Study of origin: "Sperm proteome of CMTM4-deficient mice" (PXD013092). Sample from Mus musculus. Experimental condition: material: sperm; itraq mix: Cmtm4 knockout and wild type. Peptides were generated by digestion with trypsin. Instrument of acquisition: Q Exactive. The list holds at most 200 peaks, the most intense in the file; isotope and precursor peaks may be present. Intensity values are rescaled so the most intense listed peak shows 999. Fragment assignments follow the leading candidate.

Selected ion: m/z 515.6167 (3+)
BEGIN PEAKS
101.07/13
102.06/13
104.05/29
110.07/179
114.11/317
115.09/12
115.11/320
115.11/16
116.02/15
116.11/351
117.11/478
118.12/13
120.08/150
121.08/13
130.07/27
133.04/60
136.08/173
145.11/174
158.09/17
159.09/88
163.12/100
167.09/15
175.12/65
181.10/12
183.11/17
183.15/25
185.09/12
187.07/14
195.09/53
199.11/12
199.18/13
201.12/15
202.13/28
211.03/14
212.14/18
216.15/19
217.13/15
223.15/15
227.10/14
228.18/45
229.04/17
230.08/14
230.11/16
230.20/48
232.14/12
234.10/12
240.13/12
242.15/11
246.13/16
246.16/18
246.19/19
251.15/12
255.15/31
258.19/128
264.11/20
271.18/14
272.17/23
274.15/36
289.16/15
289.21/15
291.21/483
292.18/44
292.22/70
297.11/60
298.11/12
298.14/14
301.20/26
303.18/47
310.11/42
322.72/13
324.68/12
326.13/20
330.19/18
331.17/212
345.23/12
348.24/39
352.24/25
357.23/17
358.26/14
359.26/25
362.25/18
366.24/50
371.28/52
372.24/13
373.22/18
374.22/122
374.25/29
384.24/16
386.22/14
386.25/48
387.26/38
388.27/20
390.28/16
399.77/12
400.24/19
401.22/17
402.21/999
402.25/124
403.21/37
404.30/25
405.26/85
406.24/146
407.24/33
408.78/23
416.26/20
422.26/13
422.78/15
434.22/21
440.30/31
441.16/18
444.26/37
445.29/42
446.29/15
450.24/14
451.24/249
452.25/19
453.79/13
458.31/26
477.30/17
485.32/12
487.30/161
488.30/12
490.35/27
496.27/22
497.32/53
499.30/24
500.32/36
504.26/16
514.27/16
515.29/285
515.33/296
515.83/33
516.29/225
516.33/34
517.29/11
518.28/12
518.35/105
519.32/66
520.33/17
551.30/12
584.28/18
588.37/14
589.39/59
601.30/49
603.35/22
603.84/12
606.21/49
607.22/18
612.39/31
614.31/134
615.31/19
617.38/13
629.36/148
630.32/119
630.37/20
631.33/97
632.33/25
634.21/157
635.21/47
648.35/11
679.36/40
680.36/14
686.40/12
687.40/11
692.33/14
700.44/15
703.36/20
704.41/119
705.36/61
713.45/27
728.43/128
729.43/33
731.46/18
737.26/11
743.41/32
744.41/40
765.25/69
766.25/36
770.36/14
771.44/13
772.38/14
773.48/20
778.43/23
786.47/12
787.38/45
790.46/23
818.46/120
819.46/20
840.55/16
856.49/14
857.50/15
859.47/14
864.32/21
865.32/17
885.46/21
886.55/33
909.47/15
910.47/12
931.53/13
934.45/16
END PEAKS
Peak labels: y1 +K(itraq4) at 291.21, y2 +C(cam) at 451.24, y3 +Y at 614.31, b1 +(itraq4)-F at 292.18, b2 +L at 405.26, b3 +L at 518.35, b4 +A at 589.39, b5 +D at 704.41, b6 +N at 818.46, b7 +L at 931.53, y2-NH3 at 434.22, b5-H2O at 686.40, a3 at 490.35, a6 at 790.46, imm. F at 120.08, imm. C(cam) at 133.04, imm. Y at 136.08, intact tag at 145.11, tag reporter at 114.11, tag reporter at 115.11, tag reporter at 115.11, tag reporter at 116.11, tag reporter at 117.11, tag reporter iso1 at 118.12, imm. F iso1 at 121.08, y1 iso1 at 292.22, y2 iso1 at 452.25, y3 iso1 at 615.31, b5-H2O iso1 at 687.40, b6 iso1 at 819.46
Candidates, best first:
1. (itraq4)-FLLADNLYC(cam)K(itraq4)	firm
Modifications: an iTRAQ 4-plex tag on the N-terminus, carbamidomethylation on C9 and an iTRAQ 4-plex tag on K10
Elemental formula: C66[13C]6H113N15[15N]2O18S
Theoretical neutral mass: 1543.8312 Da
Precursor mass error: -1.9 ppm
Matched intensity: 34%
Observed mass: 1543.828 Da
Stretches of unproven order: none